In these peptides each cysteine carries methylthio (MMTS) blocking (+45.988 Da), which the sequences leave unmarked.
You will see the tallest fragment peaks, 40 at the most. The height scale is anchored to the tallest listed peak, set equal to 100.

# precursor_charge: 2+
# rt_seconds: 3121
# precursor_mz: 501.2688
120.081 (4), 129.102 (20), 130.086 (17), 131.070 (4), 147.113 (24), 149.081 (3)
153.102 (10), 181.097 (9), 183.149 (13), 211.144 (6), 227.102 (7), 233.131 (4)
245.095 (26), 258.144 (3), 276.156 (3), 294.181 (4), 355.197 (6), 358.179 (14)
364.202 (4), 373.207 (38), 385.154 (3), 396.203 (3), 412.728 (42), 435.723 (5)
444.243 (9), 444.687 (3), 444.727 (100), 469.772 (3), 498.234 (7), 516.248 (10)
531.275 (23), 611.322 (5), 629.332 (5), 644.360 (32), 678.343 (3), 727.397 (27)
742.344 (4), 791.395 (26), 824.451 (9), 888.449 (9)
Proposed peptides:
1. LPM[Oxidation]ISAPEK (near certain, 99%)
Modified residues: oxidation on M3; Chemical formula: C44H76N10O14S; Calculated monoisotopic mass: 1000.5263 Da; Bonds covered: 8 of 8; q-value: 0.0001; Residues whose order the peaks leave open: none
Fragment matches: y1+ at 147.113, y2+ at 276.156, y3+ at 373.207, y4+ at 444.243, y5+ at 531.275, y6+ at 644.360, y7+ at 791.395, y7++ at 396.203, y8+ at 888.449, y8++ at 444.727, b2+ at 211.144, b3+ at 358.179, b6+ at 629.332, y1-H2O+ at 129.102, y1-NH3+ at 130.086, y2-H2O+ at 258.144, y3-H2O+ at 355.197, y7-CH4SO+ at 727.397, y7-CH4SO++ at 364.202, y8-CH4SO+ at 824.451, y8-CH4SO++ at 412.728, y8-H2O++ at 435.723, b3-CH4SO+ at 294.181, b6-H2O+ at 611.322, a2+ at 183.149, internal-PE at 227.102, internal-PM[Oxidation] at 245.095, internal-PM[Oxidation]ISA at 516.248

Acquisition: The sample was obtained from Marchantia polymorpha. Proteins were cut into peptides with trypsin. The instrument was Orbitrap Exploris 480, and the fragmentation method was HCD.